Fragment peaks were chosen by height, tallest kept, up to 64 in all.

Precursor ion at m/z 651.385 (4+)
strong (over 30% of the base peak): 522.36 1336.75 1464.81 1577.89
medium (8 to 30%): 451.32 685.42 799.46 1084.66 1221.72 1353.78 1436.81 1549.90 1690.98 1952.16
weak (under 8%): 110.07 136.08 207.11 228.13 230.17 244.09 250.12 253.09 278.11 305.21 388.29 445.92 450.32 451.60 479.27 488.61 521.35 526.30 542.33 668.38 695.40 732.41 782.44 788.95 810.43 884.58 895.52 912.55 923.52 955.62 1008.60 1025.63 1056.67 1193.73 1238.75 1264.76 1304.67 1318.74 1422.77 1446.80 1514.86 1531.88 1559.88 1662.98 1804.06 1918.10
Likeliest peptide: [+304.2071]-FK[+304.2071]AEHDQLLLNYAK[+304.2071] (prob. 99%)
Calculated mass: 2601.5100 Da; Matched intensity: 84%; Bond coverage: 12 of 13; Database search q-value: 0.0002; From protein: Lamin-B1 (Lmnb1, P14733); Observed mass: 2601.511 Da
Peak assignments:
- 110.07: imm. H
- 136.08: imm. Y
- 228.13: internal LN
- 244.09: internal DQ
- 250.12: internal NY-CO
- 253.09: internal HD
- 278.11: internal NY
- 305.21: tag ion
- 451.32: y(1)
- 522.36: y(2)
- 685.42: y(3)
- 782.44: y(4)-NH3
- 799.46: y(4)
- 884.58: b(2)
- 895.52: y(5)-NH3
- 912.55: y(5)
- 955.62: b(3)
- 1008.60: y(6)-NH3
- 1025.63: y(6)
- 1056.67: a(4)
- 1084.66: b(4)
- 1193.73: a(5)
- 1221.72: b(5)
- 1318.74: b(6)-H2O
- 1336.75: b(6)
- 1436.81: a(7)
- 1446.80: b(7)-H2O
- 1464.81: b(7)
- 1549.90: a(8)
- 1559.88: b(8)-H2O
- 1577.89: b(8)
- 1662.98: a(9)
- 1690.98: b(9)
- 1804.06: b(10)
- 1918.10: b(11)

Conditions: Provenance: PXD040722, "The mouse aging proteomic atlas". organism=Mus musculus. Conditions of this sample: strain: C57BL/6J; genotype: wild type; mixed in run: ages 6, 15, 24 and 30 months. The proteins underwent trypsin digestion. The instrument in this experiment was Orbitrap Fusion Lumos.